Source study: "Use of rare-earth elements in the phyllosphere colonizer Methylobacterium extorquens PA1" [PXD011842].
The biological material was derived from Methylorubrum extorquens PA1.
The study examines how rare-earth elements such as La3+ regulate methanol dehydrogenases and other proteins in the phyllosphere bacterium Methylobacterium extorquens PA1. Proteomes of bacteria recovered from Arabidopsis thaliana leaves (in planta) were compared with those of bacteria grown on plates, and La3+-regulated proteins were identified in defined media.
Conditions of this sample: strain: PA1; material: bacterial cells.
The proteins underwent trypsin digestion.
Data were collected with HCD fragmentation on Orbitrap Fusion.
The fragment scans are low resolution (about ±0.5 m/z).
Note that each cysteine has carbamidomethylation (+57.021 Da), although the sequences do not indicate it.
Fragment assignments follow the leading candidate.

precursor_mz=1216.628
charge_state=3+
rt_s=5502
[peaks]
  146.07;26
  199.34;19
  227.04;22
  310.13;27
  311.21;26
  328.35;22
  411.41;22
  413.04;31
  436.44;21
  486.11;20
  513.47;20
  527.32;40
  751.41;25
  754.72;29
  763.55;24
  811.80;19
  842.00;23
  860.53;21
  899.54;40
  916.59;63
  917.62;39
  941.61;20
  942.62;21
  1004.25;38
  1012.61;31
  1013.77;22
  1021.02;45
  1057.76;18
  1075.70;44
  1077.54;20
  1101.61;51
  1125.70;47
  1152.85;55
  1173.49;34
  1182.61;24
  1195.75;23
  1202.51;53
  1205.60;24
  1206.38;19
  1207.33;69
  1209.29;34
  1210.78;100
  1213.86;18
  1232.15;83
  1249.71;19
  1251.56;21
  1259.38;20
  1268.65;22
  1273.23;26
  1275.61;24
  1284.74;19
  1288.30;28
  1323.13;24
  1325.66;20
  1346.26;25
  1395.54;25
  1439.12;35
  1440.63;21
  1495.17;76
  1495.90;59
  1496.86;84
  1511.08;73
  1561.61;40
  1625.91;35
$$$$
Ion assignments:
ion	m/z
y8	916.59
y11	1213.86
y12	1284.74
y14	1495.17
y24^2+	1232.15
y28^2+	1439.12
y30^2+	1511.08
y31^2+	1561.61
b2	227.04
b3	328.35
b5	527.32
b11	1057.76
b21^2+	1021.02
b22^2+	1077.54
b24^2+	1182.61
y11-H2O	1195.75
b3-H2O	310.13
b10-NH3	941.61
b13-H2O	1268.65
b14-H2O	1325.66
b25-H2O^2+	1209.29
a2	199.34
y27^2+ or b29^2+	1395.54
prec-H2O^3+	1210.78
y8 iso1	917.62
Best match: PETAQTSGSVVQTGGVAFAN(deam)HLPLALIAGPCQLEGR (uncertain, 60%); alternatively PETAQTSGSVVQTGGVAFANHLPLALIAGPCQ(deam)LEGR (outside chance, 5%)
Positional isomers that this scan does not fully resolve.